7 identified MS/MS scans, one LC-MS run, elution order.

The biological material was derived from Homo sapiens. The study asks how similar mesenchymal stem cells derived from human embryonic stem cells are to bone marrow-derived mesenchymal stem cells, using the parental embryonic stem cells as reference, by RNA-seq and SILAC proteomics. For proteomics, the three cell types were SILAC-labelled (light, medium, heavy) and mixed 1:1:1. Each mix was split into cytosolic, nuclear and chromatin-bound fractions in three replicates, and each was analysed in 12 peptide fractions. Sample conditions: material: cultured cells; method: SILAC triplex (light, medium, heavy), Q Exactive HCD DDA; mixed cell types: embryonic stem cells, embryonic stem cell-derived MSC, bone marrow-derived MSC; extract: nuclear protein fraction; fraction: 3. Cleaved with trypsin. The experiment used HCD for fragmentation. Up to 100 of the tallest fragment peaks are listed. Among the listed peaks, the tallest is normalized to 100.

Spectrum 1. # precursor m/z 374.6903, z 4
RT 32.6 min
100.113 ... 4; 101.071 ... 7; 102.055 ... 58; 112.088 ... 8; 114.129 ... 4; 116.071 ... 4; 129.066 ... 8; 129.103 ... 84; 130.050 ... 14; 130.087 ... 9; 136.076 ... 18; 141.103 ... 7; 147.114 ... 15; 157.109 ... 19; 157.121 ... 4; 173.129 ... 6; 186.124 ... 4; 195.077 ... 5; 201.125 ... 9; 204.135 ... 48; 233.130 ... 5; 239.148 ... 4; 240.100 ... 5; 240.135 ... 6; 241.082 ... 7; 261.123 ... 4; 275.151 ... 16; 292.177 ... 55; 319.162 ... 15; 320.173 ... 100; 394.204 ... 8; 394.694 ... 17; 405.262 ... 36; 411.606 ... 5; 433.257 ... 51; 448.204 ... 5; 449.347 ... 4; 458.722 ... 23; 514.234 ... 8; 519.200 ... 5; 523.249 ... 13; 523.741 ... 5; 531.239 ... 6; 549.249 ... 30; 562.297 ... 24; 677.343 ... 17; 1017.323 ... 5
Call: RYLEEQKTEN[+0.9840]GK
Confidence in the match: very strong
Mass error: +0.4 ppm
Annotated peaks: b2 = 320.173, y1-H2O = 129.103, immonium E = 102.055, a2 = 292.177, b3 = 433.257, y2 = 204.135, a3 = 405.262, y5 = 549.249, b4 = 562.297, y8-H2O^2 = 458.722, immonium Y = 136.076, y6 = 677.343, y7-NH3^2 = 394.694, y1 = 147.114, y3 = 319.162, y9-H2O^2 = 523.249, y1-NH3 = 130.087, y7-H2O^2 = 394.204, immonium R-NH3 = 112.088, immonium Q = 101.071, y5-H2O = 531.239, y9-NH3^2 = 523.741, y4 = 448.204, y2-H2O = 186.124

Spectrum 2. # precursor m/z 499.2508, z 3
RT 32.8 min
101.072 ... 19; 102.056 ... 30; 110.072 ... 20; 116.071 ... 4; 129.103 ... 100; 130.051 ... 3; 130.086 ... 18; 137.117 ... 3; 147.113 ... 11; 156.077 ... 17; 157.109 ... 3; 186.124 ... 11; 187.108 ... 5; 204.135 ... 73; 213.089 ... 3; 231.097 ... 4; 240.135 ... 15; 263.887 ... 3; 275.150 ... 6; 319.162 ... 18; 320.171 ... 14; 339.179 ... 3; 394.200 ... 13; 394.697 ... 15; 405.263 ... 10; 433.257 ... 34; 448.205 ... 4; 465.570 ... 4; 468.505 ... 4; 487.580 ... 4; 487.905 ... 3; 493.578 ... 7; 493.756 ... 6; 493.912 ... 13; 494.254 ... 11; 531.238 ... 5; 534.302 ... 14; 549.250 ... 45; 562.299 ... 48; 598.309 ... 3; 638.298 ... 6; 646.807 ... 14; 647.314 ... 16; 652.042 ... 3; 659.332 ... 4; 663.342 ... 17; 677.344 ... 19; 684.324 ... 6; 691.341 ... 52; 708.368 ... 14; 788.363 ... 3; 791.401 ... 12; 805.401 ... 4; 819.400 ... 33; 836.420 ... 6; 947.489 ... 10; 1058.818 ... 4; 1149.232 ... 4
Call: RYLEEQKTEN[+0.9840]GK
Confidence in the match: very strong
Mass error: -0.6 ppm
Annotated peaks: y1-H2O = 129.103, y2 = 204.135, b5 = 691.341, b4 = 562.299, y5 = 549.250, b3 = 433.257, b6 = 819.400, immonium E = 102.056, immonium Q = 101.072, y6 = 677.344, y1-NH3 = 130.086, y3 = 319.162, a5 = 663.342, b10^2 iso1 = 647.314, y7-NH3^2 = 394.697, b2 = 320.171, b10^2 = 646.807, a4 = 534.302, y7-H2O^2 = 394.200, a6 = 791.401, y1 = 147.113, y2-H2O = 186.124, b7 = 947.489, a3 = 405.263, precursor-NH3^3 = 493.578, b10-NH3^2 = 638.298, y5-H2O = 531.238, y2-NH3 = 187.108, y6-H2O = 659.332, y4 = 448.205, y7 = 805.401, internal TE = 231.097, y6^2 = 339.179, internal TE-H2O = 213.089

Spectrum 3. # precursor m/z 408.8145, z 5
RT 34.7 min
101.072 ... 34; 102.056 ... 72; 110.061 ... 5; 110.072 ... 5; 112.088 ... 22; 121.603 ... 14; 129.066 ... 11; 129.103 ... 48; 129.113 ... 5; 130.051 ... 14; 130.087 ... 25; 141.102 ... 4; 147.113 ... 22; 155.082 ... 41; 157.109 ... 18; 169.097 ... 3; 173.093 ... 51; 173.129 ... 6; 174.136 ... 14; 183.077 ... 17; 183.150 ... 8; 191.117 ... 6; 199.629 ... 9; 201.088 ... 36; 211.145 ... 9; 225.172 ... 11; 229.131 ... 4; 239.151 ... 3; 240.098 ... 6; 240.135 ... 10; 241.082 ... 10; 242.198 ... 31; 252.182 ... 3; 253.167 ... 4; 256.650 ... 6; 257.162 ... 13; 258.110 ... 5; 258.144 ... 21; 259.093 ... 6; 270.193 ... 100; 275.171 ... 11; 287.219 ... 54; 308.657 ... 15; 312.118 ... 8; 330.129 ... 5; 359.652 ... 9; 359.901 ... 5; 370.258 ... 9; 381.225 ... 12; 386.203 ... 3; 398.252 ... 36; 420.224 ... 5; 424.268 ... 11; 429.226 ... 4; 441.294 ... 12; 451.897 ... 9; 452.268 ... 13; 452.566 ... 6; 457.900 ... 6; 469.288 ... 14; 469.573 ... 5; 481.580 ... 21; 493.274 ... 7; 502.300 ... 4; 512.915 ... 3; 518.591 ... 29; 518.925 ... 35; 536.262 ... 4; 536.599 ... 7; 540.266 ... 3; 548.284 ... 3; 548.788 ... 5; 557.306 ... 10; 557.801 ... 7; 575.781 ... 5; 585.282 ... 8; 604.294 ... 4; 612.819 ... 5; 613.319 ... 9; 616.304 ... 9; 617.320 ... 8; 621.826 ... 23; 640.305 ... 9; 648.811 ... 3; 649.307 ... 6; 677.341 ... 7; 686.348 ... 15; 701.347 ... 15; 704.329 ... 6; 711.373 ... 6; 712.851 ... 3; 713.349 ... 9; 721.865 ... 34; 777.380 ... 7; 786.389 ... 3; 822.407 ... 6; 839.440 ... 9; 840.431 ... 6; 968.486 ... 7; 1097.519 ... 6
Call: RLQAEAEEQKRPAEEQK
Confidence in the match: very strong
Mass error: -1.7 ppm
Annotated peaks: b2 = 270.193, immonium E = 102.056, y1-H2O = 129.103, b3 = 398.252, y12^2 = 721.865, immonium Q = 101.072, a2 = 242.198, y1-NH3 = 130.087, y10^2 = 621.826, immonium R-NH3 = 112.088, y1 = 147.113, y12^3 = 481.580, y2-NH3 = 258.144, y6 = 701.347, y11^2 = 686.348, b4 = 469.288, y2-H2O = 257.162, a4 = 441.294, b3-NH3 = 381.225, y2 = 275.171, y9^2 = 557.306, y12-NH3^2 = 713.349, b3^2 = 199.629, y7-H2O = 839.440, a3 = 370.258, internal EAE-H2O = 312.118, y8^2 = 493.274, y11-H2O^2 = 677.341, y13-H2O^2 = 777.380, b3-NH3^2 = 191.117, y11^3 = 457.900, a1 = 129.113, y10-H2O^2 = 612.819, y9-NH3^2 = 548.788, y7-H2O^2 = 420.224, internal EAE = 330.129, y7^2 = 429.226, b2-NH3 = 253.167, y5 = 604.294, b2-H2O = 252.182, y13^2 = 786.389, y3-H2O = 386.203

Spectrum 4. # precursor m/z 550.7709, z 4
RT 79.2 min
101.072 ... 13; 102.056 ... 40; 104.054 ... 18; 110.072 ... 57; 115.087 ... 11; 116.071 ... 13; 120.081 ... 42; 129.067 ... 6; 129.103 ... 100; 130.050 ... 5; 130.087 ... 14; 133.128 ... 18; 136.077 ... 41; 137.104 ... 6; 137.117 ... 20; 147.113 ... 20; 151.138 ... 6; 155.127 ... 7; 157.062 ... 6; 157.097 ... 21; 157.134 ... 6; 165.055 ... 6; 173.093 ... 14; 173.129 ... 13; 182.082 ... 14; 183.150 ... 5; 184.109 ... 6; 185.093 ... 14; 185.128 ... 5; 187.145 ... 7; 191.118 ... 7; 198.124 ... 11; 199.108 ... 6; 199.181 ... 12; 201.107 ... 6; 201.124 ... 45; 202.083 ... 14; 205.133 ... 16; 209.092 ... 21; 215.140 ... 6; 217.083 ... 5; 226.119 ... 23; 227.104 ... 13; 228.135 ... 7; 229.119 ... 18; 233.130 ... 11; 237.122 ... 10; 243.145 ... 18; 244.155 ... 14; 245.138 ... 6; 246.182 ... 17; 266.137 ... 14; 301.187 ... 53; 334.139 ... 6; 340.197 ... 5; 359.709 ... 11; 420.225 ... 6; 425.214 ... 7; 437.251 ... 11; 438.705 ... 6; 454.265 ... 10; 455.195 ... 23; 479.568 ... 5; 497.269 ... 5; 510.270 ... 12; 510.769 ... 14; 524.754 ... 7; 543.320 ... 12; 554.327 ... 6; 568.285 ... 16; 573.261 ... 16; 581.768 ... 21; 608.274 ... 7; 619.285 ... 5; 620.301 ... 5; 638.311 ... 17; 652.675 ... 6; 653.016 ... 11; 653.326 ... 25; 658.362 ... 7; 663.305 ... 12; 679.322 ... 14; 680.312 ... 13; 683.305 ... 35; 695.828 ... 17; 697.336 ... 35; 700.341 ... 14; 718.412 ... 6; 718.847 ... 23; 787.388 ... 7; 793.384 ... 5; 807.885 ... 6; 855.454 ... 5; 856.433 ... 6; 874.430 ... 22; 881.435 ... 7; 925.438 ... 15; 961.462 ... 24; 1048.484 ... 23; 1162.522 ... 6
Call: NKPPMELDLNSSSEDNKPGK
Confidence in the match: very strong
Mass error: +3.1 ppm
Annotated peaks: y1-H2O = 129.103, y3 = 301.187, immonium E = 102.056, b6 = 697.336, internal PPMELD = 683.305, y9 = 961.462, internal PPME = 455.195, b2-NH3 = 226.119, y10 = 1048.484, y8 = 874.430, y11^2 = 581.768, y1 = 147.113, b2 = 243.145, immonium M = 104.054, y12^2 = 638.311, y13^2 = 695.828, b5 = 568.285, y11-NH3^2 = 573.261, b8 = 925.438, b6-H2O = 679.322, y1-NH3 = 130.087, b9-H2O^2 = 510.769, b6-NH3 = 680.312, y5 = 543.320, b4 = 437.251, y10^2 = 524.754, y7 = 787.388, y6 = 658.362, y15-H2O^2 = 807.885, b4-NH3 = 420.225, y11 = 1162.522, b11^2 = 620.301, b7-NH3 = 793.384, b3 = 340.197

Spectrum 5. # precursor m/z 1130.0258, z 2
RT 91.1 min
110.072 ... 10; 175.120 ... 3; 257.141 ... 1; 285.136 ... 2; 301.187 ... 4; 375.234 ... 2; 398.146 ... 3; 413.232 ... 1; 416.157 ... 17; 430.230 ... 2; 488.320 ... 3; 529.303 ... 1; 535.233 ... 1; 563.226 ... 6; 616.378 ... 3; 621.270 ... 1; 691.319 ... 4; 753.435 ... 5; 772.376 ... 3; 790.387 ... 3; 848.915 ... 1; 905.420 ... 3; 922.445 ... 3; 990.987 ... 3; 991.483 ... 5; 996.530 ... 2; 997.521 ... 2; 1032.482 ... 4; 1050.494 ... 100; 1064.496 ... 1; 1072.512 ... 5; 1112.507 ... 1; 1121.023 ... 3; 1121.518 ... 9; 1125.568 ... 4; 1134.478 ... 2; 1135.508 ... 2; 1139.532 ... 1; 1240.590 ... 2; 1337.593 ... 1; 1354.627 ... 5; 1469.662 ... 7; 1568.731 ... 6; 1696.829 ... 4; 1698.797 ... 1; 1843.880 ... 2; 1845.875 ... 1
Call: DYHFKVDNDENEHQLSLR
Confidence in the match: very strong
Mass error: +0.8 ppm
Annotated peaks: b3 = 416.157, immonium H = 110.072, precursor-NH3^2 = 1121.518, y12 = 1469.662, y13 = 1568.731, b4 = 563.226, y17^2 = 1072.512, y16^2 iso1 = 991.483, y11 = 1354.627, y6 = 753.435, y9 = 1125.568, y14 = 1696.829, b5 = 691.319, precursor-H2O^2 = 1121.023, b3-H2O = 398.146, y16^2 = 990.987, y15^2 = 922.445, b6 = 790.387, b6-H2O = 772.376, b7 = 905.420, y1 = 175.120, y4 = 488.320, y5 = 616.378, y3 = 375.234, internal HF = 285.136, y15 = 1843.880, y8 = 996.530, y10 = 1240.590, b9 = 1134.478, internal HF-CO = 257.141, y14^2 = 848.915, a4 = 535.233, internal HFK = 413.232, y11-NH3 = 1337.593

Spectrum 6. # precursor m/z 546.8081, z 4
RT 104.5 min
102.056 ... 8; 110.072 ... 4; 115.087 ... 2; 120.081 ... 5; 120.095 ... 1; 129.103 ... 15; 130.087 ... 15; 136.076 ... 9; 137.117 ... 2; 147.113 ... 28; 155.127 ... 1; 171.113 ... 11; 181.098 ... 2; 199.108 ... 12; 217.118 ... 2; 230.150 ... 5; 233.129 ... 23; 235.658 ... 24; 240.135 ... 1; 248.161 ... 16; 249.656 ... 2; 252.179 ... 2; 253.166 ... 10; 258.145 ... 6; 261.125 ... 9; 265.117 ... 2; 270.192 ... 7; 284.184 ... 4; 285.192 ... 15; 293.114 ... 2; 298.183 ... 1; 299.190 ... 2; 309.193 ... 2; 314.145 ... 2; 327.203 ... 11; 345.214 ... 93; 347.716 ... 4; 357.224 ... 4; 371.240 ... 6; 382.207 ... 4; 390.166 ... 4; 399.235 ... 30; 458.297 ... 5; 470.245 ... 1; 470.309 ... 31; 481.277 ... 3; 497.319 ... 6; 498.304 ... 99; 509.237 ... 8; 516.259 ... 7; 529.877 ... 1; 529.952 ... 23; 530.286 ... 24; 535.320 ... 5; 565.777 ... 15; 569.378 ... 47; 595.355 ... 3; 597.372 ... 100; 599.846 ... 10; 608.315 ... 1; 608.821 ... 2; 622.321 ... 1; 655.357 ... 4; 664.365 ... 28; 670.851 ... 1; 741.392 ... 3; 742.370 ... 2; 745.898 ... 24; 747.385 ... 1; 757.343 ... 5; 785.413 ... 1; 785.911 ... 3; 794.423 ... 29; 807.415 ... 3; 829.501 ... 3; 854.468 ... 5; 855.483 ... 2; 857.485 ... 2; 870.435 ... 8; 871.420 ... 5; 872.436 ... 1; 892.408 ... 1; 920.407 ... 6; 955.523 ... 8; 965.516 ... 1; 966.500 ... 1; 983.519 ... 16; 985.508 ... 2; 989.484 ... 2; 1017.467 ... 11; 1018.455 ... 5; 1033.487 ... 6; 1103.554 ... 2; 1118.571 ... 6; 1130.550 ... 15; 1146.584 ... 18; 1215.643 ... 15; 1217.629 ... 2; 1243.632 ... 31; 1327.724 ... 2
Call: IREVVPYEENRVELIPTK
Confidence in the match: very strong
Mass error: +3.8 ppm
Annotated peaks: b5 = 597.372, b4 = 498.304, y3 = 345.214, a5 = 569.378, a4 = 470.309, b3 = 399.235, y13^2 = 794.423, y1 = 147.113, y11^2 = 664.365, y13^3 iso1 = 530.286, y12^2 = 745.898, y13^3 = 529.952, internal PY-CO = 233.129, y2 = 248.161, y1-H2O = 129.103, y1-NH3 = 130.087, internal PT = 199.108, internal PT-CO = 171.113, y3-H2O = 327.203, b2-NH3 = 253.166, y10^2 = 599.846, immonium Y = 136.076, internal PY = 261.125, immonium E = 102.056, b2 = 270.192, a3 = 371.240, y9^2 = 535.320, y4 = 458.297, y2-H2O = 230.150, b3-NH3 = 382.207, y11-H2O^2 = 655.357, b6^2 = 347.716, internal PYE = 390.166, b13^2 = 807.415, y13-NH3^2 = 785.911, b4-NH3 = 481.277, b2-H2O = 252.179, internal YE = 293.114, b7 = 857.485, b5^2 = 299.190, b4^2 = 249.656, y11 = 1327.724, internal PT-H2O = 181.098, internal YE-CO = 265.117, y13-H2O^2 = 785.413

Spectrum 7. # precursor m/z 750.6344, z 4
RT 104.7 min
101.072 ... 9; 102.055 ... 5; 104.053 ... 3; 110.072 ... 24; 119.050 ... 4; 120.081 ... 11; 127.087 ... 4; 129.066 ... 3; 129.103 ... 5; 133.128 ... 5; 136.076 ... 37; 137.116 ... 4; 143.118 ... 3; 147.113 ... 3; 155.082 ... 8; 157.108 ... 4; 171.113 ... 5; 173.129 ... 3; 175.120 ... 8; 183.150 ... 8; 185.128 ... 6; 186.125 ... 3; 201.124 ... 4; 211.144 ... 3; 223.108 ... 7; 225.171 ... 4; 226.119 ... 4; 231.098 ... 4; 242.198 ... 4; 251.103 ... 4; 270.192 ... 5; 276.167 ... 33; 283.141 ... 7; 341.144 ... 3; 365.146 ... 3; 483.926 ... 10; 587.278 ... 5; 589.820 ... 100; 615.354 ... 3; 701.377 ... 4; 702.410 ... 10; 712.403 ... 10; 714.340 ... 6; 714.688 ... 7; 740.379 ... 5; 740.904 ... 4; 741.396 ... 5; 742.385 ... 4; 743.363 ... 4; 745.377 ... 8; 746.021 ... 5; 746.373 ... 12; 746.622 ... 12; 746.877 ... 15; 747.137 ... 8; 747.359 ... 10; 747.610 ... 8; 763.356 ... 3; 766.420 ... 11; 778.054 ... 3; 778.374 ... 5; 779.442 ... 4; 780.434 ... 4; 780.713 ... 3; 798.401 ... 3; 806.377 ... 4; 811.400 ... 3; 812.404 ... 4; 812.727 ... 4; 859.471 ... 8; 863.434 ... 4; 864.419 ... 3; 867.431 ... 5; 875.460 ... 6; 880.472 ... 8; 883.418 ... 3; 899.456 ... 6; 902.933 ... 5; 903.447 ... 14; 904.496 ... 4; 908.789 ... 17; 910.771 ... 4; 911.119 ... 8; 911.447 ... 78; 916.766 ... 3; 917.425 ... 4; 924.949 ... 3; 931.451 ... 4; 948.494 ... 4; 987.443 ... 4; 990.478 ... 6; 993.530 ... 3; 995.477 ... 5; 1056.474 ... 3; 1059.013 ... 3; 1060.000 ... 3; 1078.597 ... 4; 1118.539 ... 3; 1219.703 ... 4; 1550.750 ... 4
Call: RIPLGNDNIQQEGDRDYRFPPIETR
Confidence in the match: very strong
Mass error: +2.5 ppm
Annotated peaks: y9^2 = 589.820, b16^2 = 911.447, immonium Y = 136.076, y2 = 276.167, b23^3 = 908.789, precursor-NH3^4 iso2 = 746.877, precursor-NH3^4 iso1 = 746.622, precursor-NH3^4 = 746.373, immonium F = 120.081, b7 = 766.420, y11^3 = 483.926, y6 = 712.403, immonium Q = 101.072, b8 = 880.472, y18^3 = 745.377, y7 = 859.471, internal IP-CO = 183.150, y1 = 175.120, b18^3 = 714.340, b16-NH3^2 = 902.933, immonium E = 102.055, internal LG = 171.113, b2 = 270.192, y16-NH3^2 = 995.477, y14-NH3^2 = 867.431, y1-H2O = 157.108, y15-NH3^2 = 931.451, y23^3 = 910.771, b14 = 1550.750, b8-NH3 = 863.434, b2-NH3^2 = 127.087, internal ET = 231.098, a2 = 242.198, y13^2 = 811.400, internal IP = 211.144, y5 = 615.354, internal LG-CO = 143.118, b9 = 993.530